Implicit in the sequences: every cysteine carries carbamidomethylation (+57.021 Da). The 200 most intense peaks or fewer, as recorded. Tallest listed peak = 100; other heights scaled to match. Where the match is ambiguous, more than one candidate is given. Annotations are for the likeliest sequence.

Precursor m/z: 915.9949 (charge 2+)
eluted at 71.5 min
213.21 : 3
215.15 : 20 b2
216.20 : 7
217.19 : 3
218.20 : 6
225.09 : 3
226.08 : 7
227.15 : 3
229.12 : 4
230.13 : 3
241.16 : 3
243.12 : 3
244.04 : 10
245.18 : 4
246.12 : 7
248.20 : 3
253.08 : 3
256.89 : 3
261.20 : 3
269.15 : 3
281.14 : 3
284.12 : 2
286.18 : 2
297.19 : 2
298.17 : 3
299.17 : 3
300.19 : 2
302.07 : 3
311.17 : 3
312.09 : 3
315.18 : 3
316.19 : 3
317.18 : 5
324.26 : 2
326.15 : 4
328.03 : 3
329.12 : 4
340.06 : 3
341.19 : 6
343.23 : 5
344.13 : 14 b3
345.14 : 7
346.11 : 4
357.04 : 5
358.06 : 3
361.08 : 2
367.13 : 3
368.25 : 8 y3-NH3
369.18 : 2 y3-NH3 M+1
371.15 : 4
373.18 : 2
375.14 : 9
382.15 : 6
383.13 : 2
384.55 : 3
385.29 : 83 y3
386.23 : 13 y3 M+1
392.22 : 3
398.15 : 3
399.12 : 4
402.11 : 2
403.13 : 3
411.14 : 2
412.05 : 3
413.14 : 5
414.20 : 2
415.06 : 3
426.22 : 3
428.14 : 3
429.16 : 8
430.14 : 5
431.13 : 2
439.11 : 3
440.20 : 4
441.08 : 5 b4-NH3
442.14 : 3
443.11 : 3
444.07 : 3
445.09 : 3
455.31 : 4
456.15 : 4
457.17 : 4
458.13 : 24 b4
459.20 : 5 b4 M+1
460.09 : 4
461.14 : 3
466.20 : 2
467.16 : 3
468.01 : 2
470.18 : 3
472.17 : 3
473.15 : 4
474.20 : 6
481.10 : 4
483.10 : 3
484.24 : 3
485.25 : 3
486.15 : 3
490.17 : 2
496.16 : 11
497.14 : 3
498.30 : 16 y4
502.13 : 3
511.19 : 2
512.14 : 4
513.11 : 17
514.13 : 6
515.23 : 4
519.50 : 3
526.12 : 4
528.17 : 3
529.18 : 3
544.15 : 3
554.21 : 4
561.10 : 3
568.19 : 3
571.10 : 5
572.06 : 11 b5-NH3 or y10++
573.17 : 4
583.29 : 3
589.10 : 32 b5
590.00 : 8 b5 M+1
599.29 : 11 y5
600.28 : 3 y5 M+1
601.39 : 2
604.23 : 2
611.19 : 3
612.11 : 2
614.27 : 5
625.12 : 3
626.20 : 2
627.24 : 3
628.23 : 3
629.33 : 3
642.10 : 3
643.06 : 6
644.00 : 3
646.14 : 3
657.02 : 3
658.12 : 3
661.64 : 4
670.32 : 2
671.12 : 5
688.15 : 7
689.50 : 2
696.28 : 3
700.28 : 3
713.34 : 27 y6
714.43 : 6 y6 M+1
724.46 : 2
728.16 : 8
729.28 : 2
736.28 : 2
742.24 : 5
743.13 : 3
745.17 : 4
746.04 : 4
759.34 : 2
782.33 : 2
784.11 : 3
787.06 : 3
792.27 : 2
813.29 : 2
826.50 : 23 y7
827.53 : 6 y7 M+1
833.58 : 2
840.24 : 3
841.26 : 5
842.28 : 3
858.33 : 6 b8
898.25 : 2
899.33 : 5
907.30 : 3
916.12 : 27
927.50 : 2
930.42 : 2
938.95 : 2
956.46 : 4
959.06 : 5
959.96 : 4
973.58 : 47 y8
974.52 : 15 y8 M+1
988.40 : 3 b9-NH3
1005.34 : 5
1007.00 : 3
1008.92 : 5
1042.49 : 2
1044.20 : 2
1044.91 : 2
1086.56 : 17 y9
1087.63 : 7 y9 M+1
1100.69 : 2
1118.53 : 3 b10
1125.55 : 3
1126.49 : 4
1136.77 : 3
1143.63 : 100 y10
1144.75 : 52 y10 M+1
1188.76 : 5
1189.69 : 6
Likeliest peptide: DVENMVGLFINTIPIR - 99%
Modifications: none
Molecular formula: C82H135N21O24S
Backbone bonds with an ion: 12 of 15
Protein: Plipastatin synthase subunit C (ppsC, P39847)
Protein positions: 287-302
Organism: Bacillus subtilis
Measured neutral mass: 1829.975 Da

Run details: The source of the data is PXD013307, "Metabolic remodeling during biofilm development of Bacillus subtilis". The origin of the sample is Bacillus subtilis subsp. subtilis NCIB 3610 = ATCC 6051 = DSM 10. Digestion: trypsin. Ions fragmented via HCD. Expect fragment mass errors of up to 0.5 m/z.